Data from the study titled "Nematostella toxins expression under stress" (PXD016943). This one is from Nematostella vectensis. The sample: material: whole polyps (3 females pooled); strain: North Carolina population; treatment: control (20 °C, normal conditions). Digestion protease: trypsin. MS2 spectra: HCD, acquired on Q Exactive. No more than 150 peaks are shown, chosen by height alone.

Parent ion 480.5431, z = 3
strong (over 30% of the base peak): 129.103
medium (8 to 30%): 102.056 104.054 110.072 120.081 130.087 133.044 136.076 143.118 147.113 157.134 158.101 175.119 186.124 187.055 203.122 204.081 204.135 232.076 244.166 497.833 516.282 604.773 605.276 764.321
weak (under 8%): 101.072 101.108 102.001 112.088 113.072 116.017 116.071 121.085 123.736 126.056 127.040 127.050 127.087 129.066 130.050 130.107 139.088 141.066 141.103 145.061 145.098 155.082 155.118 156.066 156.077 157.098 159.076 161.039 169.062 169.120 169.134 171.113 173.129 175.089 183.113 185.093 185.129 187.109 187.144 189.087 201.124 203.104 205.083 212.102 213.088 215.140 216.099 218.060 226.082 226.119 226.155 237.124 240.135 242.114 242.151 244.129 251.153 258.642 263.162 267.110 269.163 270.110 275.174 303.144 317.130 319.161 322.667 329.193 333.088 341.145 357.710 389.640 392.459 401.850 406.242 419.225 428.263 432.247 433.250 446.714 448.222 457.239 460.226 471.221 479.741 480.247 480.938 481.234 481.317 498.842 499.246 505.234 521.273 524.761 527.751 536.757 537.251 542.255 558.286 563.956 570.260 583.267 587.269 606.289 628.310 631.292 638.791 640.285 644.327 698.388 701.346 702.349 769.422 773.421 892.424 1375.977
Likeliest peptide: C[Carbamidomethyl]AC[Carbamidomethyl]GVKGDC[Carbamidomethyl]LDGK (confident, 99%)
Modified residues: carbamidomethylation on C1, carbamidomethylation on C3 and carbamidomethylation on C9
Error: +5.0 ppm
Share of listed intensity explained: 39%
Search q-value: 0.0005
Neutral mass: 1438.607 Da
Order not shown by the fragments: C1-A2, G4-V5, G7-C9
Peak identities:
101.108,K immonium
129.103,y1-H2O+
130.087,y1-NH3+
130.107,y1-H2O+ iso1
133.044,a1+
147.113,y1+
186.124,y2-H2O+
187.109,y2-NH3+
204.081,a2+
204.135,y2+
205.083,a2+ iso1
232.076,b2+
317.130,C[Carbamidomethyl]GV internal
319.161,y3+
333.088,GDC[Carbamidomethyl] internal
432.247,y4+
433.250,y4+ iso1
446.714,y8++
524.761,y10++
604.773,y11++
605.276,y11++ iso1
631.292,y12-H2O++
764.321,y7+
892.424,y8+